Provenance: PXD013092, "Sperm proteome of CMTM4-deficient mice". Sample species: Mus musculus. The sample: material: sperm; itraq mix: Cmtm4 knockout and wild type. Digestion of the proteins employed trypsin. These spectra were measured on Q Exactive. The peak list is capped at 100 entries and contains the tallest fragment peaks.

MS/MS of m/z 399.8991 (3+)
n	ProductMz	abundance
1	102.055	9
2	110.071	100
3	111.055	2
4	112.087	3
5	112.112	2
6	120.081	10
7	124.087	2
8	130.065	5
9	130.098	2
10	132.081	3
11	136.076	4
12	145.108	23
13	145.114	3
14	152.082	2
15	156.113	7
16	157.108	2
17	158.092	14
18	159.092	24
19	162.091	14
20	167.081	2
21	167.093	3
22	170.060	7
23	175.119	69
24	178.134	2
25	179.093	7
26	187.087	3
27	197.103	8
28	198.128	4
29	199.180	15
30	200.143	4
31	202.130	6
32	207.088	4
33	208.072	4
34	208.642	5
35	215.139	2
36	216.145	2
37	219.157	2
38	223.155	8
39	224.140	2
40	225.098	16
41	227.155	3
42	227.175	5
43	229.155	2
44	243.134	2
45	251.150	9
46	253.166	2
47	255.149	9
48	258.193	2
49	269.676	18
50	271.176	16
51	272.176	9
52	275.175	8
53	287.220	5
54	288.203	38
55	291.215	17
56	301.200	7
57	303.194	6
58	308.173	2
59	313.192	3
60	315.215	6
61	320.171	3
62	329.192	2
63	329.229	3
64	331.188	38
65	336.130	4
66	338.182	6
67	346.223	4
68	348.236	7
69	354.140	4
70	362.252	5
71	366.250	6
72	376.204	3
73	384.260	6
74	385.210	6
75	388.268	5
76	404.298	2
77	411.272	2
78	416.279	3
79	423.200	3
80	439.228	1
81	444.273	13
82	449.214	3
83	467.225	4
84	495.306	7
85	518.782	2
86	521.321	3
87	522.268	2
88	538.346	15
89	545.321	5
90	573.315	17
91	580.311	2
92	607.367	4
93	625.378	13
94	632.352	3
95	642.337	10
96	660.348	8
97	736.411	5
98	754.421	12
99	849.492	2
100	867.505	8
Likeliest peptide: [iTRAQ4plex]-WLESHLLR
Match probability: 99%
Calculated monoisotopic mass: 1196.6788 Da; Explained intensity: 71%; Cleavages seen: 6 of 7; Protein: Coiled-coil domain-containing protein 136 (Ccdc136, Q3TVA9); Residues: 266-273; Residues whose order the peaks leave open: H5-L6
Assigned peaks:
110.071,H immonium
175.119,y1
331.188,b1
288.203,y2
159.092,W immonium
145.108,cleaved tag
269.676,y4 2+
573.315,b3
225.098,internal SH
271.176,y2-NH3
538.346,y4
199.180,internal LL-CO
158.092,y1-NH3
444.273,b2
625.378,y5
754.421,y6
642.337,b4-H2O
251.150,internal HL
102.055,E immonium
660.348,b4
197.103,internal SH-CO
223.155,internal HL-CO
867.505,y7
338.182,internal SHL
303.194,a1
384.260,y3-NH3
227.175,internal LL
545.321,a3
736.411,y6-H2O
336.130,internal ESH-H2O
607.367,y5-H2O
207.088,internal SH-H2O
354.140,internal ESH
467.225,internal LESH
313.192,y5 2+
112.087,R-NH3 immonium
320.171,internal SHL-H2O
632.352,a4
416.279,a2
521.321,y4-NH3
215.139,internal LE-CO
157.108,y1-H2O
849.492,y7-H2O
243.134,internal LE